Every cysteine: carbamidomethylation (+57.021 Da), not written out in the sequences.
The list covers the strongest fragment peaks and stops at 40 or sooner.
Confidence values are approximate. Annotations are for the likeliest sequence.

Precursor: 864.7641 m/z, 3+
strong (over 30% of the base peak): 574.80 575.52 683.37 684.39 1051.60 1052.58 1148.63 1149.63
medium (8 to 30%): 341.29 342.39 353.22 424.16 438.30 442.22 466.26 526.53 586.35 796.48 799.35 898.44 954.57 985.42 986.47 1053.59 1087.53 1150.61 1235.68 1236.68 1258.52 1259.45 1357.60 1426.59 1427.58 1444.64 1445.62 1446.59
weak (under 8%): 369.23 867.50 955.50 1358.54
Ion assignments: 342.39 [y7^2+] | 442.22 [b5-18] | 526.53 [y11^2+] | 574.80 [y12^2+] | 586.35 [y6] | 683.37 [y7] | 684.39 [y7 13C] | 796.48 [y8] | 867.50 [y9] | 954.57 [y10] | 1051.60 [y11] | 1148.63 [y12] | 1149.63 [y12 13C] | 1235.68 [y13] | 1236.68 [y13 13C] | 1258.52 [b12] | 1259.45 [b12 13C] | 1357.60 [b13] | 1358.54 [b13 13C] | 1426.59 [b14-18] | 1427.58 [b14-18 13C] | 1444.64 [b14] | 1445.62 [b14 13C]
Candidates:
1. EAGTTPAKDEEEVSPPSALPPGLGSR (0.90)
Modifications: none; Elemental formula: C110H178N30O42; Calculated monoisotopic mass: 2591.2715 Da; Precursor error: -0.4 ppm; Matched intensity: 67%; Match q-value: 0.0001; Measured neutral mass: 2591.270 Da; Order taken from the database: E1-E12, P21-R26

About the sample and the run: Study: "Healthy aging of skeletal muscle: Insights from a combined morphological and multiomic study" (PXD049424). The sample analysed here came from Homo sapiens. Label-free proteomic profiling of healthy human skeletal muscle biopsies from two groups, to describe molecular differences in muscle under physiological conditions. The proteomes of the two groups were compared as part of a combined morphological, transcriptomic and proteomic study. Sample details: material: skeletal muscle biopsy; clinical group: healthy (no neuromuscular disorder); extract: whole tissue protein lysate, tryptic digest. Protease for the digest: trypsin. Precursors were fragmented using HCD; instrument: Orbitrap Fusion Lumos. Fragment masses are of low resolution, good to about 0.5 m/z.